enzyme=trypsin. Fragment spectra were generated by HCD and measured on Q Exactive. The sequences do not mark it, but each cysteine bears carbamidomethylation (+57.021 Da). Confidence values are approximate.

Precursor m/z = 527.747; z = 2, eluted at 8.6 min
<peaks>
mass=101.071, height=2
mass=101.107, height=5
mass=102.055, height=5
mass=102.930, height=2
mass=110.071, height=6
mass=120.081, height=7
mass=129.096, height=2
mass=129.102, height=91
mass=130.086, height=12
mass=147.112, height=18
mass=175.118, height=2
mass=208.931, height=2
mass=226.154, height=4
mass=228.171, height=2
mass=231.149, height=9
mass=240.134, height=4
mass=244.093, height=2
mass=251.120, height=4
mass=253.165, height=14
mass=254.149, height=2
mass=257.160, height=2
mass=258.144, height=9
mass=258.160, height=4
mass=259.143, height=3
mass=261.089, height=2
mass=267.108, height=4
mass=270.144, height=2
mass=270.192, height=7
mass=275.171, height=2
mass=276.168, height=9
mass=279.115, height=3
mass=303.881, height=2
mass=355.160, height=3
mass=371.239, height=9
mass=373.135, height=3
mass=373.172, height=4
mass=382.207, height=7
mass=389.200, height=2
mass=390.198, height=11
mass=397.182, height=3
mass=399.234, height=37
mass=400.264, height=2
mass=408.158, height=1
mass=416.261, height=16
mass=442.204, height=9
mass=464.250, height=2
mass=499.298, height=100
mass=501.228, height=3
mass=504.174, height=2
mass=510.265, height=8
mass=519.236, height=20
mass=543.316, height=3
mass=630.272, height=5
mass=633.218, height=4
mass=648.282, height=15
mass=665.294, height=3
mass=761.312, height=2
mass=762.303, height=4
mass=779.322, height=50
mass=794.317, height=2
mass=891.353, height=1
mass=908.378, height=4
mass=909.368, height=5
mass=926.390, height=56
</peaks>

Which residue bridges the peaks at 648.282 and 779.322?
Taking the difference yields 131.040, in agreement with methionine (M), residue mass 131.040.

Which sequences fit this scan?
KFMEENEK
ID confidence: confident, 99%

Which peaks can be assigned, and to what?
* 101.107 = a1
* 102.055 = imm E
* 120.081 = imm F
* 129.102 = y1-H2O
* 130.086 = y1-NH3
* 147.112 = y1
* 244.093 = internal-EN
* 251.120 = y4-H2O++
* 258.144 = y2-H2O
* 258.160 = b2-H2O
* 259.143 = b2-NH3
* 261.089 = internal-ME
* 276.168 = b2
* 279.115 = internal-FM
* 373.135 = internal-EEN
* 373.172 = y3-NH3
* 389.200 = b3-H2O
* 390.198 = y3
* 408.158 = internal-FME
* 501.228 = y4-H2O
* 504.174 = internal-MEEN
* 519.236 = y4
* 630.272 = y5-H2O
* 648.282 = y5
* 665.294 = b5
* 761.312 = y6-H2O
* 762.303 = b6-NH3
* 779.322 = y6
* 891.353 = b7-NH3
* 908.378 = b7
* 909.368 = y7-NH3
* 926.390 = y7

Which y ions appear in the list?
y1, y3, y4, y5, y6 and y7.

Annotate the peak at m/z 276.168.
m/z 276.168 is due to b2, that is, the first 2 residues (KF), charge 1+.

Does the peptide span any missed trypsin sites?
1 found, after K1.

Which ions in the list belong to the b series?
b2, b5 and b7.